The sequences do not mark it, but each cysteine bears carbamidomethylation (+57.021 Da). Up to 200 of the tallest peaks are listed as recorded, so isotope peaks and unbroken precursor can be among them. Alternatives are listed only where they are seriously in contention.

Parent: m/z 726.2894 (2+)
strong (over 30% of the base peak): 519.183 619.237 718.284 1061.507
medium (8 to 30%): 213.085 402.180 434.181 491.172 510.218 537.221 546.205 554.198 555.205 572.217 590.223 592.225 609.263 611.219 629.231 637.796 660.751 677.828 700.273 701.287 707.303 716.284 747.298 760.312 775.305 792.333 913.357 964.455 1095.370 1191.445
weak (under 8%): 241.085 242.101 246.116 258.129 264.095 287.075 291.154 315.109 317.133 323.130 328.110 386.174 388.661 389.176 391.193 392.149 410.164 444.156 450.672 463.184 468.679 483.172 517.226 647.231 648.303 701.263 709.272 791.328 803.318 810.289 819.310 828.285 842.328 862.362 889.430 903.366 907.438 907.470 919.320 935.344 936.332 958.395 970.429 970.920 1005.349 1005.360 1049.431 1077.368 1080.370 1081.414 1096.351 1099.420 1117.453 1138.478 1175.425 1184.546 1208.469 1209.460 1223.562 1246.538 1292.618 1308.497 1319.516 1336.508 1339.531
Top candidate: EQCTAGAGCCLQP
How sure: confident
PTMs: only the fixed ones
Elemental formula: C55H90N18O22S3
Theoretical neutral mass: 1450.5639 Da
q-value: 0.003
Protein match: Tenascin (TNC, P24821)
Location: 138-150
Cleavage: one end was not made by the enzyme
Stretches of unproven order: E1-T4, G6-A7
Annotated peaks: 862.362 -> y8; 519.183 -> b4; 590.223 -> b5; 718.284 -> b7; 775.305 -> b8; 935.344 -> b9; 1095.370 -> b10; 1208.469 -> b11; 1336.508 -> b12; 241.085 -> b2-NH3; 572.217 -> b5-H2O; 629.231 -> b6-H2O; 700.273 -> b7-H2O; 701.263 -> b7-NH3; 1077.368 -> b10-H2O; 1191.445 -> b11-NH3; 402.180 -> int CLQ; 491.172 -> int GCCL

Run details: Source organism: Homo sapiens. Proteins were subjected to digestion with trypsin. Which instrument? timsTOF Pro. Processing: isotope clusters collapsed and converted to charge 1; other peaks left as measured.